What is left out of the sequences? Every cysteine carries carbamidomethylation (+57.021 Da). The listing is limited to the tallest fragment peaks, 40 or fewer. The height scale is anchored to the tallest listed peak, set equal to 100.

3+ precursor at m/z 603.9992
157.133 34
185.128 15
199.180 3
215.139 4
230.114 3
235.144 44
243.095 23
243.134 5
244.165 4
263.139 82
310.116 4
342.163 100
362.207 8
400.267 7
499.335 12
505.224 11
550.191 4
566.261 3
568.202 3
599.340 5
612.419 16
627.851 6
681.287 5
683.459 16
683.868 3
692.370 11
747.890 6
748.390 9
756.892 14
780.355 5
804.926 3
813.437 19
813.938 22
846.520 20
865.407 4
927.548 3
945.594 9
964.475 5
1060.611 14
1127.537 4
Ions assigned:
244.165	y2
400.267	y3
499.335	y4
612.419	y5
683.459	y6
846.520	y7
945.594	y8
1060.611	y9
599.340	y10 2+
627.851	y11 2+
692.370	y12 2+
756.892	y13 2+
813.437	y14 2+
185.128	b2
865.407	b8
964.475	b9
1127.537	b10
747.890	y13-H2O 2+
804.926	y14-NH3 2+
157.133	a2
215.139	int LE-CO
235.144	int VY-CO
243.134	int LE
263.139	int VY
310.116	int GHD
748.390	y13-H2O 2+ iso1
813.938	y14 2+ iso1
Proposed sequence: ALLEEGHDVYALVRPK
How sure: near certain, 99%
Competing matches: n/a
Chemical formula: C82H132N22O24
Mass error: -1.5 ppm
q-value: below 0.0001
Measured neutral mass: 1808.976 Da

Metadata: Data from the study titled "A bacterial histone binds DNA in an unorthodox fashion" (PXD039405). Sample conditions: organism: Bdellovibrio bacteriovorus; material: cells; extract: whole cell extract; method: Q Exactive, HCD, 120 min gradient. Digestion of the proteins employed trypsin. Precursors were fragmented using HCD.